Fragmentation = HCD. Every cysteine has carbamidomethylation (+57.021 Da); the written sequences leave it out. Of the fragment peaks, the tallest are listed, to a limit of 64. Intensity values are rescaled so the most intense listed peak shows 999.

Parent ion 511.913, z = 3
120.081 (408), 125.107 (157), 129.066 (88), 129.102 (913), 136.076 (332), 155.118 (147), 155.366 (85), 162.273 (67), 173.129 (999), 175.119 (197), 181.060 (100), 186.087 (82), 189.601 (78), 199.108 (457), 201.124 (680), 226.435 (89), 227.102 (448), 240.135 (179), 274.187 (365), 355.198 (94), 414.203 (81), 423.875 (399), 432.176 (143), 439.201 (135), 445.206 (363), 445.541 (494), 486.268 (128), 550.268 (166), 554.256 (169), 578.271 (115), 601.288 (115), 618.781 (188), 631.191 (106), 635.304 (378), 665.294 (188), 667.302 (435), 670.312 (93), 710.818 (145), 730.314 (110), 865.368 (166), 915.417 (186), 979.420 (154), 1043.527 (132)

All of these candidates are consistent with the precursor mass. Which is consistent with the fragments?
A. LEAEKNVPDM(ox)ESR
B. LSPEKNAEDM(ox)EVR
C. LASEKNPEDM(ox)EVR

Choice B, LSPEKNAEDM(ox)EVR. b and y ions matched: 2 for A, 11 for B and 5 for C.

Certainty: high
Interpreted peaks: 173.129: a2 | 175.119: y1 | 201.124: b2 | 274.187: y2 | 355.198: internal PEK | 445.206: y11^3 | 445.541: y11^3 13C | 486.268: y4-CH4SO | 550.268: y4 | 554.256: y9^2 | 618.781: y10^2 | 635.304: y11-CH4SO^2 | 665.294: y5 | 667.302: y11^2 | 710.818: y12^2 | 865.368: y7 | 915.417: y8-CH4SO | 979.420: y8